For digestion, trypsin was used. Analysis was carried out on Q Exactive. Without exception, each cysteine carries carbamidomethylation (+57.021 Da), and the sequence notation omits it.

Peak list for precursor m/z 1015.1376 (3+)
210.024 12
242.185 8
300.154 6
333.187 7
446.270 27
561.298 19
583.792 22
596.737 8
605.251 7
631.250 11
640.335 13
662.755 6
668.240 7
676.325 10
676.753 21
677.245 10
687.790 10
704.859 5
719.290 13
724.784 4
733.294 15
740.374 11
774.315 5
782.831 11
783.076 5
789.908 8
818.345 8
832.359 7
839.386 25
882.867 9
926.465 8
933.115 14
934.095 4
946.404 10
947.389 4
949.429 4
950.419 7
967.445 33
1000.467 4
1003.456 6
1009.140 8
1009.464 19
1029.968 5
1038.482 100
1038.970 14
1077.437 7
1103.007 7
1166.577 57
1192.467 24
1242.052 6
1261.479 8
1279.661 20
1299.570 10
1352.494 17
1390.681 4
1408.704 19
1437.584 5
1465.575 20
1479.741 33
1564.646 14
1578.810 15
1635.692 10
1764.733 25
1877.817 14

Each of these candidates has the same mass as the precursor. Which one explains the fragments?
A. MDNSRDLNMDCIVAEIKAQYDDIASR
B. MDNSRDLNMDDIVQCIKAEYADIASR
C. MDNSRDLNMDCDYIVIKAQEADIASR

(A)

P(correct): 99%
Peaks accounted for: y3 (333.187), y4 (446.270), y5 (561.298), y6 (676.325), y7 (839.386), y8 (967.445), y9 (1038.482), y10 (1166.577), y10(2+) (583.792), y11 (1279.661), y11(2+) (640.335), y12 (1408.704), y12(2+) (704.859), y13 (1479.741), y13(2+) (740.374), y14 (1578.810), y14(2+) (789.908), y16(2+) (926.465), y24(3+) (933.115), b7 (832.359), b8 (946.404), b9 (1077.437), b10 (1192.467), b10(2+) (596.737), b11 (1352.494), b11(2+) (676.753), b12 (1465.575), b12(2+) (733.294), b13 (1564.646), b13(2+) (782.831), b14 (1635.692), b14(2+) (818.345), b15 (1764.733), b15(2+) (882.867), b16 (1877.817), b17(2+) (1003.456), b18(2+) (1038.970), b19(2+) (1103.007), b21(2+) (1242.052), b22(2+) (1299.570), y8-H2O (949.429), y8-NH3 (950.419), y12-H2O (1390.681), b11-NH3(2+) (668.240), b12-NH3(2+) (724.784), b13-NH3(2+) (774.315), b18-H2O(2+) (1029.968), a12 (1437.584), prec-NH3(3+) (1009.464), int IK (242.185), int VAE (300.154)